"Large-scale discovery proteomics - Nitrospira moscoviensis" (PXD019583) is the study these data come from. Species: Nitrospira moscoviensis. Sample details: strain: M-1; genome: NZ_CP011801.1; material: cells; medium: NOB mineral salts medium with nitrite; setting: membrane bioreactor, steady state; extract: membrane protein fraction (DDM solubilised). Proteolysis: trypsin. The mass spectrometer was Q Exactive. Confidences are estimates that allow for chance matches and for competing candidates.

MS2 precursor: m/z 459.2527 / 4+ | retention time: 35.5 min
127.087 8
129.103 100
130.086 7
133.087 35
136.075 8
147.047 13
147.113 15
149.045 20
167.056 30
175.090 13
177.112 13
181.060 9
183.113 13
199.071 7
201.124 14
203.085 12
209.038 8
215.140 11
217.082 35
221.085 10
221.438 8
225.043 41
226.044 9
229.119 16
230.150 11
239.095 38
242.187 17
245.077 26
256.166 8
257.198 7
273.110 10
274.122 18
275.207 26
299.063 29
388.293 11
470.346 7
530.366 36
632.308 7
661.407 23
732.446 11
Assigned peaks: y1 147.113, y2 275.207, y3 388.293, y5 530.366, y6 661.407, y7 732.446, b2 229.119, y1-H2O 129.103, y1-NH3 130.086, y2-H2O 257.198, a2 201.124, internal AAL 256.166, internal AAM 274.122
Candidates: {"IDEITKAMEAAMAALKK": "90%"}
Mods: none | Error: +4.2 ppm | Matched intensity: 40% | Backbone bonds with an ion: 7 of 16 | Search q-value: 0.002 | Species: Nitrospira moscoviensis | Measured neutral mass: 1832.982 Da | Order not shown by the fragments: I1-D2, E3-A10